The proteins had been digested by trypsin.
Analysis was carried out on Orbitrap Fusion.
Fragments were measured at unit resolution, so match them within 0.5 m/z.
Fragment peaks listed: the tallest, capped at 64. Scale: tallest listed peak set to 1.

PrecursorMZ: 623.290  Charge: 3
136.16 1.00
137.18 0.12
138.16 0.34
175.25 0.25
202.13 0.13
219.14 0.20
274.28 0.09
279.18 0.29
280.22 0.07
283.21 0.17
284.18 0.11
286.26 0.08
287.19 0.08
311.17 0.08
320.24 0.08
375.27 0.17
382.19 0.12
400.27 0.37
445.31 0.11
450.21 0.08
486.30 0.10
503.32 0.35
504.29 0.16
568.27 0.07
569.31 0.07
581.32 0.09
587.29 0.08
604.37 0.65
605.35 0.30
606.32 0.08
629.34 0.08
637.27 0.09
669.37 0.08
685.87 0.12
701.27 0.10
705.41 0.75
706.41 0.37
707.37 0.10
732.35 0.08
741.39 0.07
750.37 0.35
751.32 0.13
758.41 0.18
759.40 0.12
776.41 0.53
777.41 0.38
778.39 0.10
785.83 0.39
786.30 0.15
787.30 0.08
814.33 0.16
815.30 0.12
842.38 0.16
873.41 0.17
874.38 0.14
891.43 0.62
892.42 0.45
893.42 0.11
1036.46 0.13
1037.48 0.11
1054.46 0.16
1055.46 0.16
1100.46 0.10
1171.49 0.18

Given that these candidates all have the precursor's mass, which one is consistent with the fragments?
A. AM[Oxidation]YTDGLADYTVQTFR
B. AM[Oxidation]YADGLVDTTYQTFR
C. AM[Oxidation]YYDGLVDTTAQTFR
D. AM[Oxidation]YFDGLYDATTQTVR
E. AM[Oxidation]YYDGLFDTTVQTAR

It is D, AM[Oxidation]YFDGLYDATTQTVR.

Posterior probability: 0.99
Annotated peaks:
136.16: Y immonium
175.25: y1
219.14: b2
274.28: y2
375.27: y3
382.19: b3
486.30: y4-NH3
503.32: y4
587.29: y5-NH3
604.37: y5
605.35: y5 isotope
701.27: b6
705.41: y6
706.41: y6 isotope
758.41: y7-H2O
776.41: y7
814.33: b7
891.43: y8
892.42: y8 isotope
1054.46: y9